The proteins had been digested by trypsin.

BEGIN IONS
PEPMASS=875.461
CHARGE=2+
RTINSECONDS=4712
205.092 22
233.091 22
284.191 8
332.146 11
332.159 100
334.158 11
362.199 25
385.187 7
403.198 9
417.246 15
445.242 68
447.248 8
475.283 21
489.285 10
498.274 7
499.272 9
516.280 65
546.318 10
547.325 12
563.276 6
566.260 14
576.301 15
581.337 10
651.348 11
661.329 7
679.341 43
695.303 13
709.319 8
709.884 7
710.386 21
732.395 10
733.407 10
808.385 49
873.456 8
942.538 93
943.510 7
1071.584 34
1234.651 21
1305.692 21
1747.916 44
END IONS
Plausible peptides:
#1 TMVIAYEPIWAIGTGK | confident
Modified residues: none | Chemical formula: C82H128N18O22S | Calculated mass: 1748.9171 Da | Explained intensity: 72% | Bond coverage: 10 of 15 | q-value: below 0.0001 | Measured neutral mass: 1748.907 Da | Residues the ladder does not order: T1-M2, P8-I9, G13-K16
Peak labels:
b2	233.091
b3	332.159
y4	362.199
a4	417.246
b4	445.242
y5	475.283
b5-H2O	498.274
b5	516.280
y6	546.318
PIWAI internal	581.337
a6	651.348
b6-H2O	661.329
b6	679.341
y13²⁺	709.884
y7	732.395
b7	808.385
y9	942.538
y10	1071.584
y11	1234.651
y12	1305.692